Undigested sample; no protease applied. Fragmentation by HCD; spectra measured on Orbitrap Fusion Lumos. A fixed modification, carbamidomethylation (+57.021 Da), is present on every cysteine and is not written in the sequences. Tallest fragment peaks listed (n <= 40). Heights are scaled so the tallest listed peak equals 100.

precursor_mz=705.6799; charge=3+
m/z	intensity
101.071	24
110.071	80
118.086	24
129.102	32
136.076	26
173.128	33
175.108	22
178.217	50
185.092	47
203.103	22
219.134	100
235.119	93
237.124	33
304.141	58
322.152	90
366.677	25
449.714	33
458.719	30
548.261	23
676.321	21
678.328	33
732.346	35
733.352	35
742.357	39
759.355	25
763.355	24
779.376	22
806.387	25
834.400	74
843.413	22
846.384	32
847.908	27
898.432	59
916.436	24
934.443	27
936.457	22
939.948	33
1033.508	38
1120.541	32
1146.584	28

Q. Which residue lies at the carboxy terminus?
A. Valine, V.

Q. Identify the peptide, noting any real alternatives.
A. SPHPGQQTTVSPHQGQQTTV - almost certain

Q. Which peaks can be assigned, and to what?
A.
  101.071 imm. Q
  110.071 imm. H
  118.086 y1
  175.108 int TT-CO
  185.092 b2
  203.103 int TT
  219.134 y2
  235.119 int PH
  304.141 b3-H2O
  322.152 b3
  366.677 b7++
  458.719 b9-H2O++
  548.261 int PHQGQ
  676.321 int PHQGQQ
  732.346 b7
  733.352 b14-NH3++
  834.400 b16++
  898.432 y8
  916.436 b9-H2O
  934.443 b9
  939.948 b18-H2O++
  1033.508 b10
  1120.541 b11

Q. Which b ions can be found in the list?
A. b2, b3, b7, b9, b10, b11 and b16.